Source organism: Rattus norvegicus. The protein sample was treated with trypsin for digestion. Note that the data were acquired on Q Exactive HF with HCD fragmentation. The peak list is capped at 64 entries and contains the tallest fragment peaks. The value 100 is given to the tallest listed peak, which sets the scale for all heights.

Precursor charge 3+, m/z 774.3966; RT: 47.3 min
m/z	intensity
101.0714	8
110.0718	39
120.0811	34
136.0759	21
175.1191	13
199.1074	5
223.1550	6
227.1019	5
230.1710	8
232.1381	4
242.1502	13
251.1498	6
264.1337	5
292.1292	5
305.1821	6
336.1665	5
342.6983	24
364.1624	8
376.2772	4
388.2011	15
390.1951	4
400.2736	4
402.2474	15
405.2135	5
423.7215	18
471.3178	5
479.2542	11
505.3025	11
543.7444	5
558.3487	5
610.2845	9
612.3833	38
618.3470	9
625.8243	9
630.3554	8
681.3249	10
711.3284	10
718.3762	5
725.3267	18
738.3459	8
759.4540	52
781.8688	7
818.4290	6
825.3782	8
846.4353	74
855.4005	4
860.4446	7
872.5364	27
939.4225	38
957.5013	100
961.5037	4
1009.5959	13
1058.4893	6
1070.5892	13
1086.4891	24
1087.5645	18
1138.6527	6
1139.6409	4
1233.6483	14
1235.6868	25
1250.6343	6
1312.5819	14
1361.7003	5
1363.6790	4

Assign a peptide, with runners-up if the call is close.
[TMT6plex]-C[Carbamidomethyl]GYAGSNFPEHIFPALVGR
Estimated confidence: very high

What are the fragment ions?
759.4540 is y7, 110.0718 is imm(H), 612.3833 is y6, 939.4225 is b7, 120.0811 is imm(F), 872.5364 is y8, 1235.6868 is y11, 1086.4891 is b8, 136.0759 is imm(Y), 725.3267 is b11^2, 1312.5819 is b10, 175.1191 is y1, 1009.5959 is y9, 505.3025 is y9^2, 681.3249 is b4, 610.2845 is b3, 618.3470 is y11^2, 825.3782 is b6, 230.1710 is whole tag, 364.1624 is internal-PEH, 738.3459 is b5, 781.8688 is b12^2, 1058.4893 is a8, 251.1498 is internal-HI, 223.1550 is internal-HI-28, 292.1292 is internal-GYA, 199.1074 is internal-PE-28, 227.1019 is internal-PE, 855.4005 is b13^2, 232.1381 is y2

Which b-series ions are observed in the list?
b3, b4, b5, b6, b7, b8, b10, b11, b12 and b13.

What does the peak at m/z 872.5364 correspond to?
The signal at m/z 872.5364 is annotated y8: the last 8 residues (IFPALVGR), charge 1+.

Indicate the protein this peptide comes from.
Actin-related protein 2 (Actr2, Q5M7U6), residues 20 to 38.

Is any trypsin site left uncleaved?
Missed cleavages: none.